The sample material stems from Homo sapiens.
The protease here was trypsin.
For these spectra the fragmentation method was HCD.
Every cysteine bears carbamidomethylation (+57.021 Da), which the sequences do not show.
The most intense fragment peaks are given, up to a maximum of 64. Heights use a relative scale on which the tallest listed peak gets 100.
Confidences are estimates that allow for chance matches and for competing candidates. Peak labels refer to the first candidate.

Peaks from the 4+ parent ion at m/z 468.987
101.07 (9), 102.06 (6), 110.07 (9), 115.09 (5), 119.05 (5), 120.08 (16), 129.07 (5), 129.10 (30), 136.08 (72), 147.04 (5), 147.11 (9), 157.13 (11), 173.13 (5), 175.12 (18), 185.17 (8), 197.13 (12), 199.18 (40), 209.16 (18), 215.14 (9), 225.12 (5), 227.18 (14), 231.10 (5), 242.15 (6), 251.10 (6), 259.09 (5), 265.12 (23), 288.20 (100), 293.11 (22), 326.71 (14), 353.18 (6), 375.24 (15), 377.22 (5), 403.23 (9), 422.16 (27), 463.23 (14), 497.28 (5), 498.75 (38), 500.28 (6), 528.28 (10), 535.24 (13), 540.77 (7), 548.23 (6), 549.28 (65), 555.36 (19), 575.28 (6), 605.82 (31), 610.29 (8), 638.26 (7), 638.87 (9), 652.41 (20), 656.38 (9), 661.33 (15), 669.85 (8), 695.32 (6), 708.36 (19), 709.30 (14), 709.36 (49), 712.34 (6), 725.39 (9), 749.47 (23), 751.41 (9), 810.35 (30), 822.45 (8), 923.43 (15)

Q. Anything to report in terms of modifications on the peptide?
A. No, nothing to report.

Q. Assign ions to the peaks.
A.
mz,ion
175.12,y1
288.20,y2
403.23,y3
575.28,y5
712.34,y6
463.23,y8^2
498.75,y9^2
549.28,y10^2
605.82,y11^2
669.85,y12^2
293.11,b2
422.16,b3
535.24,b4
540.77,y10-NH3^2
661.33,y12-NH3^2
265.12,a2
129.07,AG internal
197.13,IT-H2O internal
215.14,IT internal
231.10,EE-CO internal
242.15,LQ internal
259.09,EE internal
101.07,immonium Q
102.06,immonium E
110.07,immonium H
136.08,immonium Y

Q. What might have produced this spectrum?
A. YEELQITAGRHGDDLR
ID confidence: high

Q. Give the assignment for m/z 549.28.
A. m/z 549.28 corresponds to y10^2, i.e. the last 10 residues (TAGRHGDDLR), charge 2+.

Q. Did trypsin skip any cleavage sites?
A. 1, namely after R10.

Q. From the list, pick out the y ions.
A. y1, y2, y3, y5, y6, y8, y9, y10, y11 and y12.